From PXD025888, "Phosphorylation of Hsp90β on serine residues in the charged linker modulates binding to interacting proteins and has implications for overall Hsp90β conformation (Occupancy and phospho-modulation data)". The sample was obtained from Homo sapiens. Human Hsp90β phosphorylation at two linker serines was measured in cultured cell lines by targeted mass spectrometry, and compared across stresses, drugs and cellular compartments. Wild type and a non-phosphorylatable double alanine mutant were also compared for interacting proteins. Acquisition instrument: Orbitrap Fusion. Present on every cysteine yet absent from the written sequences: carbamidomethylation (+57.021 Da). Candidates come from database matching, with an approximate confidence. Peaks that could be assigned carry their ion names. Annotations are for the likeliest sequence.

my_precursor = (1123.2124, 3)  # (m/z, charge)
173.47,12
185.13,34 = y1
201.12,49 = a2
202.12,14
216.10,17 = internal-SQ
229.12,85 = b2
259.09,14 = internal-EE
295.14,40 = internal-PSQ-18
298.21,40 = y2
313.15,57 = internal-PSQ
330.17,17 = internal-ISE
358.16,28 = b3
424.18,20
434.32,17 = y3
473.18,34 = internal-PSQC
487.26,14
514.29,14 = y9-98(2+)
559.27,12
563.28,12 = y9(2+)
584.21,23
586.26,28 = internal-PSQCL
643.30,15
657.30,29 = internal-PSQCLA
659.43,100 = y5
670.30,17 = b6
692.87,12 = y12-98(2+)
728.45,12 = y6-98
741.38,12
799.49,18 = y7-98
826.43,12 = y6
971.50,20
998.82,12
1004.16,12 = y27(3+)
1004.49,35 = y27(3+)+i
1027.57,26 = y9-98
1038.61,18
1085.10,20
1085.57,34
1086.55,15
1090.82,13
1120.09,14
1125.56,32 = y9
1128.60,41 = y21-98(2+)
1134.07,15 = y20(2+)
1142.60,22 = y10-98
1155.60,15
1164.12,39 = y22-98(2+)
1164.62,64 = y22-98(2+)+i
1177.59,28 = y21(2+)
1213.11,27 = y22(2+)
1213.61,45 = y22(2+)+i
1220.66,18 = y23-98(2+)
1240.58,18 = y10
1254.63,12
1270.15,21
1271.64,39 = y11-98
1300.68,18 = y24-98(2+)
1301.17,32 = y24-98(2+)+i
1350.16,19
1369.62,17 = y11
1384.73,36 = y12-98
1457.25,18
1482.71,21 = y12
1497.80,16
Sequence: VEEPSQCLASGTAISELIIEDNNAS(+79.97)PQK(+8.01)LR(+10.01)
Assignment confidence: 99%
Close rivals: none found
Mods: phosphorylation on S25, a heavy SILAC label on K28 and a heavy SILAC label on R30
Calculated monoisotopic mass: 3366.6133 Da
Error: +0.6 ppm
Matched intensity: 78%
Protein match: Telomere-associated protein RIF1 (RIF1, Q5UIP0)
Location: 2120-2149
Taxon: Homo sapiens
Neutral mass: 3366.615 Da
Order not fixed by the main ion series: V1-E2, P4-Q6, C7-L8, G11-I18, N22-A24, P26-Q27